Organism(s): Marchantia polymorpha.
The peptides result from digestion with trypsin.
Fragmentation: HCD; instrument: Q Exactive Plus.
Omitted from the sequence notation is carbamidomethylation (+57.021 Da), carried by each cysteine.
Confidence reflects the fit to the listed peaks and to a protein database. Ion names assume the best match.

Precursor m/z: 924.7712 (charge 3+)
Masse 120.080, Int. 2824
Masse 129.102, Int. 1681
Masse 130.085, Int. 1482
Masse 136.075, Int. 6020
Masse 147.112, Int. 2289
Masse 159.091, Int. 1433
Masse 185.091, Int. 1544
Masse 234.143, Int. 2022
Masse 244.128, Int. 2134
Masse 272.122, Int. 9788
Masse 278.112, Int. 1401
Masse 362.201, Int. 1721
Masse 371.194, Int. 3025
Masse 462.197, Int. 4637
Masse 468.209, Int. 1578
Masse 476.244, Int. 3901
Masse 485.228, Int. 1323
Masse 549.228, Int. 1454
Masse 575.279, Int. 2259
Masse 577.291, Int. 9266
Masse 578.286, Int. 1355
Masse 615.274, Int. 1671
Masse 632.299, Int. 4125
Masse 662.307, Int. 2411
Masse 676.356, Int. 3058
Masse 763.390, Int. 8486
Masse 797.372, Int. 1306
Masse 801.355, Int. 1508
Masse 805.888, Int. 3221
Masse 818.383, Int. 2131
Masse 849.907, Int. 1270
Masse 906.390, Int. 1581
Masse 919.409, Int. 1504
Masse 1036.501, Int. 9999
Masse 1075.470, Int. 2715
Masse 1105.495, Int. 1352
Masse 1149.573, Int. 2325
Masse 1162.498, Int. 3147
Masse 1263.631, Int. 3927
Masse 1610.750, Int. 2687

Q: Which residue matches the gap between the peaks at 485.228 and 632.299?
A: gap=147.071; residue=phenylalanine (F); residue mass=147.068

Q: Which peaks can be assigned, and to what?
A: 147.112 = y1, 234.143 = y2, 362.201 = y3, 476.244 = y4, 577.291 = y5, 676.356 = y6, 763.390 = y7, 1036.501 = y9, 1149.573 = y10, 1263.631 = y11, 805.888 = y14++, 272.122 = b3, 371.194 = b4, 485.228 = b5, 632.299 = b6, 818.383 = b7, 1075.470 = b10, 1162.498 = b11, 129.102 = y1-H2O, 130.085 = y1-NH3, 906.390 = y8-NH3, 797.372 = y14-NH3++, 468.209 = b5-NH3, 615.274 = b6-NH3, 801.355 = b7-NH3, 244.128 = a3, 185.091 = int SP, 278.112 = int YN, 462.197 = int PSYN, 575.279 = int PSYNL, 120.080 = Imm-F, 136.075 = Imm-Y, 159.091 = Imm-W

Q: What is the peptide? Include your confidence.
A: DGVVNFWDAASPSYNLLCSVTNQSK [99%]

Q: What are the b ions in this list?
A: b3, b4, b5, b6, b7, b10 and b11.

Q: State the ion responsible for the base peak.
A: The ion observed at m/z 1036.501 is y9. It represents the last 9 residues (LCSVTNQSK), charge 1+.